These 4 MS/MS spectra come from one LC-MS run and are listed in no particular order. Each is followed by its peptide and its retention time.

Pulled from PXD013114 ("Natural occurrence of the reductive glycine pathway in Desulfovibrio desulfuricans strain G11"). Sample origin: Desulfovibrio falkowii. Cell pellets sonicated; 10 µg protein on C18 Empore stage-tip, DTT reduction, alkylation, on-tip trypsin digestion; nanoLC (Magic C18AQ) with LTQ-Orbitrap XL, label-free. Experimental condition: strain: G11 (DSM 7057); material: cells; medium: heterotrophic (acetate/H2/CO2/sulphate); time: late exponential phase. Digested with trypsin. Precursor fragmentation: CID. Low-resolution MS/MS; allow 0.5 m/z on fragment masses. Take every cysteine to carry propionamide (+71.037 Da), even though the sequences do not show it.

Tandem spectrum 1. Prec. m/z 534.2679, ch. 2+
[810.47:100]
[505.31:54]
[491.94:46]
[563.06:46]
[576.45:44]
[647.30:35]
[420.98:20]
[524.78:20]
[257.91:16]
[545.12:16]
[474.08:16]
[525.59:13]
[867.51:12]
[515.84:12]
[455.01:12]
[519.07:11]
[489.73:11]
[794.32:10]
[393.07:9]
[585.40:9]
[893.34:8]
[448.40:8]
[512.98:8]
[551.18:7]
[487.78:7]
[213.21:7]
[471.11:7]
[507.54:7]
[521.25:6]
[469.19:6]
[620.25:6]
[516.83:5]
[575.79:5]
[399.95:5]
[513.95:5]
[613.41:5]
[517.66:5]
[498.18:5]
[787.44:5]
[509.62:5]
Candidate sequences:
- TGVYAAGCVR (prob. 99%)
Peak labels:
[810.47:100] (y7)
[505.31:54] (y4)
[491.94:46] (b5)
[563.06:46] (b6)
[576.45:44] (y5)
[647.30:35] (y6)
[420.98:20] (b4)
[524.78:20] (unknown)
[257.91:16] (b3)
[545.12:16] (b6-18)
[474.08:16] (b5-18)
[525.59:13] (unknown)
[867.51:12] (unknown)
[515.84:12] (unknown)
[455.01:12] (unknown)
[519.07:11] (unknown)
[489.73:11] (unknown)
[794.32:10] (b8)
[393.07:9] (a4)
[585.40:9] (unknown)
[893.34:8] (b9)
[448.40:8] (y3)
[512.98:8] (unknown)
[551.18:7] (unknown)
[487.78:7] (unknown)
[213.21:7] (unknown)
[471.11:7] (unknown)
[507.54:7] (unknown)
[521.25:6] (unknown)
[469.19:6] (unknown)
[620.25:6] (b7)
[516.83:5] (unknown)
[575.79:5] (unknown)
[399.95:5] (unknown)
[513.95:5] (unknown)
[613.41:5] (unknown)
[517.66:5] (unknown)
[498.18:5] (unknown)
[787.44:5] (unknown)
[509.62:5] (unknown)
Elution time: 25.4 minutes

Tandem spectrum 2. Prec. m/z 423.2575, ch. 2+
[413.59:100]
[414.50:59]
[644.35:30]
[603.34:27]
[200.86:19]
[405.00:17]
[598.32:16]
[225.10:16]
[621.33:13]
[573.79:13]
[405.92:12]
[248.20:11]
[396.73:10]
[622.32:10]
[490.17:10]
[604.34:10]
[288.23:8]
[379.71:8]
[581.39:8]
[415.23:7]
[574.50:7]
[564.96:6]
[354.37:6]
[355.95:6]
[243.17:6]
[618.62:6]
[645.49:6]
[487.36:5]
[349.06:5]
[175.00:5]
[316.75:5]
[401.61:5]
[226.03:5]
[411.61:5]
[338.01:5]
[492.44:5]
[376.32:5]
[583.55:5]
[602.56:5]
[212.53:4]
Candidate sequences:
- NKLLETK (prob. 85%)
Peak labels:
[413.59:100] (unknown)
[414.50:59] (unknown)
[644.35:30] (unknown)
[603.34:27] (y5)
[200.86:19] (unknown)
[405.00:17] (unknown)
[598.32:16] (b5)
[225.10:16] (b2-18)
[621.33:13] (unknown)
[573.79:13] (unknown)
[405.92:12] (unknown)
[248.20:11] (y2)
[396.73:10] (unknown)
[622.32:10] (unknown)
[490.17:10] (y4)
[604.34:10] (y5 iso1)
[288.23:8] (unknown)
[379.71:8] (unknown)
[581.39:8] (b5-17)
[415.23:7] (unknown)
[574.50:7] (unknown)
[564.96:6] (unknown)
[354.37:6] (unknown)
[355.95:6] (unknown)
[243.17:6] (b2)
[618.62:6] (unknown)
[645.49:6] (unknown)
[487.36:5] (unknown)
[349.06:5] (unknown)
[175.00:5] (unknown)
[316.75:5] (unknown)
[401.61:5] (unknown)
[226.03:5] (unknown)
[411.61:5] (unknown)
[338.01:5] (unknown)
[492.44:5] (unknown)
[376.32:5] (unknown)
[583.55:5] (unknown)
[602.56:5] (unknown)
[212.53:4] (unknown)
Elution time: 12.9 minutes

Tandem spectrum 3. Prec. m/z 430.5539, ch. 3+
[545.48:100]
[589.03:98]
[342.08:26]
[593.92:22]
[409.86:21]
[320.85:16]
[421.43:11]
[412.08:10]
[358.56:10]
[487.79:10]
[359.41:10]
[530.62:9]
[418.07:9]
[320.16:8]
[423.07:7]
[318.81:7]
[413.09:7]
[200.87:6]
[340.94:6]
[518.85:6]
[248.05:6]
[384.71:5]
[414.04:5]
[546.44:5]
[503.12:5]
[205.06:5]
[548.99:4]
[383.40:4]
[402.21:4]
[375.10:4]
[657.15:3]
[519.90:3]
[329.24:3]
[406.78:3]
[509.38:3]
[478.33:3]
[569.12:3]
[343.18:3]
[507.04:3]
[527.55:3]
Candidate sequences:
- LSDEWLNKER (prob. 99%)
Peak labels:
[545.48:100] (y8^2+)
[589.03:98] (y9^2+)
[342.08:26] (unknown)
[593.92:22] (unknown)
[409.86:21] (unknown)
[320.85:16] (unknown)
[421.43:11] (unknown)
[412.08:10] (unknown)
[358.56:10] (unknown)
[487.79:10] (y7^2+)
[359.41:10] (unknown)
[530.62:9] (unknown)
[418.07:9] (unknown)
[320.16:8] (unknown)
[423.07:7] (unknown)
[318.81:7] (unknown)
[413.09:7] (unknown)
[200.87:6] (unknown)
[340.94:6] (unknown)
[518.85:6] (unknown)
[248.05:6] (unknown)
[384.71:5] (unknown)
[414.04:5] (unknown)
[546.44:5] (unknown)
[503.12:5] (unknown)
[205.06:5] (unknown)
[548.99:4] (unknown)
[383.40:4] (unknown)
[402.21:4] (unknown)
[375.10:4] (unknown)
[657.15:3] (unknown)
[519.90:3] (unknown)
[329.24:3] (unknown)
[406.78:3] (unknown)
[509.38:3] (unknown)
[478.33:3] (unknown)
[569.12:3] (unknown)
[343.18:3] (unknown)
[507.04:3] (unknown)
[527.55:3] (unknown)
Elution time: 57.5 minutes

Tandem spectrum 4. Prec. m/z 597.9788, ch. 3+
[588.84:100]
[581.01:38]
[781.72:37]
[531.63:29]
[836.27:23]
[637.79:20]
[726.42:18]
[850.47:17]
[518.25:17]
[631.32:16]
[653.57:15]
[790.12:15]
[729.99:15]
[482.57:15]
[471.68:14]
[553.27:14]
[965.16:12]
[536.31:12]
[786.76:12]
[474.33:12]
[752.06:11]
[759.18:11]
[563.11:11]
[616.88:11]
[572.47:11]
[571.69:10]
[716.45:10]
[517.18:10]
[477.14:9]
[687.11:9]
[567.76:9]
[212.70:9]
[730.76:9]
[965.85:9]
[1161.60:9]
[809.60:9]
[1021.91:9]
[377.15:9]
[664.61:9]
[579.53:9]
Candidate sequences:
- VLHGGEAVSDPVLVDER (prob. 99%)
Peak labels:
[588.84:100] (unknown)
[581.01:38] (b12^2+)
[781.72:37] (y15-18^2+ or y15-17^2+)
[531.63:29] (b11^2+)
[836.27:23] (unknown)
[637.79:20] (b13^2+)
[726.42:18] (unknown)
[850.47:17] (b9)
[518.25:17] (y4)
[631.32:16] (y5)
[653.57:15] (unknown)
[790.12:15] (unknown)
[729.99:15] (unknown)
[482.57:15] (unknown)
[471.68:14] (y8^2+)
[553.27:14] (unknown)
[965.16:12] (unknown)
[536.31:12] (unknown)
[786.76:12] (unknown)
[474.33:12] (b10-18^2+)
[752.06:11] (unknown)
[759.18:11] (unknown)
[563.11:11] (unknown)
[616.88:11] (unknown)
[572.47:11] (b12-18^2+)
[571.69:10] (unknown)
[716.45:10] (unknown)
[517.18:10] (unknown)
[477.14:9] (unknown)
[687.11:9] (unknown)
[567.76:9] (unknown)
[212.70:9] (unknown)
[730.76:9] (unknown)
[965.85:9] (unknown)
[1161.60:9] (b12)
[809.60:9] (b16^2+)
[1021.91:9] (unknown)
[377.15:9] (unknown)
[664.61:9] (unknown)
[579.53:9] (unknown)
Elution time: 61.4 minutes